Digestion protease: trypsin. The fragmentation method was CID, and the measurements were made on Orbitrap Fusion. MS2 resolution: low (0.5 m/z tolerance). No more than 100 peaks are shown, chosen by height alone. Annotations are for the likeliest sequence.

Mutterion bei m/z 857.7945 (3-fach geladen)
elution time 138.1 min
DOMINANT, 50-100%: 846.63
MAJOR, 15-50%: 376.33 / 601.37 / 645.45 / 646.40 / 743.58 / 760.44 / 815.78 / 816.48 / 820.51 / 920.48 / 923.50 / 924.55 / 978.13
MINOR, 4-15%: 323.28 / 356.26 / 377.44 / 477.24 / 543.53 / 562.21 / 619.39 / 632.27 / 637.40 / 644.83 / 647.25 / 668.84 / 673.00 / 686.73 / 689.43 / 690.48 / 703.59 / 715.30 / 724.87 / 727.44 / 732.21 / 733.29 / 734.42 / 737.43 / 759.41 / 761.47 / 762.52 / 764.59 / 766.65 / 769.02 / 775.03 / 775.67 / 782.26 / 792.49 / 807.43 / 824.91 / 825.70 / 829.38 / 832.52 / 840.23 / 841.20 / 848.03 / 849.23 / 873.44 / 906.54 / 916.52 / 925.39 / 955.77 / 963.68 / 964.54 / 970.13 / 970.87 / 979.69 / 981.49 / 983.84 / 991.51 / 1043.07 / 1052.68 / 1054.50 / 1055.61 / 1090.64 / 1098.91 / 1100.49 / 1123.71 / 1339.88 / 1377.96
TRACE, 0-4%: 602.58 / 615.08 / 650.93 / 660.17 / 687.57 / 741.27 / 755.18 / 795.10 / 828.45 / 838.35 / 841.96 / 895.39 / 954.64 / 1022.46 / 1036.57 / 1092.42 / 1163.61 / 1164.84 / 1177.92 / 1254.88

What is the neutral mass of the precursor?
2570.362 Da, which is the difference m/z − 1.00728 multiplied by 3.

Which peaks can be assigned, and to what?
mz,ion
376.33,y1 +K[TMT6plex]
477.24,y2 +T
645.45,y4 +PA
323.28,y4++
923.50,y6 +YD
1123.71,y8 +TV
356.26,b3 +NLQ
632.27,b5 +LY
873.44,b8 +GAL
1036.57,b9 +Y
724.87,b13++
775.67,b14++ +T
824.91,b15++ +V
841.20,y13-H2O++
766.65,b14-H2O++
760.44,y5 or b7
377.44,y1 iso1
646.40,y4 iso1
924.55,y6 iso1

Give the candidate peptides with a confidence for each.
NLQLYGALYQNVATVYDPATK[TMT6plex] [0.99]

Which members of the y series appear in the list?
y1, y2, y4, y6 and y8.